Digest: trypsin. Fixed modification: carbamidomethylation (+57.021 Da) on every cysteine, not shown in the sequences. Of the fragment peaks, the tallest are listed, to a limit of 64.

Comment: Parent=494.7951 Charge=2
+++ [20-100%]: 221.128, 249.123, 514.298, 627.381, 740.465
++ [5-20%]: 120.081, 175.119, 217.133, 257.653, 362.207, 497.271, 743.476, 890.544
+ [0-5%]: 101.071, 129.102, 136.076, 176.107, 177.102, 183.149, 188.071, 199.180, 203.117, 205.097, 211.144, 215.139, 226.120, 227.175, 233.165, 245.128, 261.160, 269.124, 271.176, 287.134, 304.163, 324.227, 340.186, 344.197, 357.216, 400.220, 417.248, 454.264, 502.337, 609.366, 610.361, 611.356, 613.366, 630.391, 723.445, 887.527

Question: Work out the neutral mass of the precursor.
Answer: A neutral mass of 987.576 Da follows from (m/z − 1.00728) × 2.

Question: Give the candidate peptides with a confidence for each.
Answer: TFILPLER
Match confidence: confident

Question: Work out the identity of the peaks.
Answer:
- a2, 221.128
- y6, 740.465
- y4, 514.298
- b2, 249.123
- y5, 627.381
- y1, 175.119
- y4-NH3, 497.271
- b3, 362.207
- immonium F, 120.081
- y4 2+, 257.653
- int(IL-CO), 199.180
- int(FI), 261.160
- int(FI-CO), 233.165
- int(PLE), 340.186
- int(LP-CO), 183.149
- y5-NH3, 610.361
- b3-H2O, 344.197
- y7, 887.527
- y3, 417.248
- int(IL), 227.175
- int(LP), 211.144
- y2, 304.163
- y6-NH3, 723.445
- y2-NH3, 287.134
- y5-H2O, 609.366
- int(ILP), 324.227
- y3-NH3, 400.220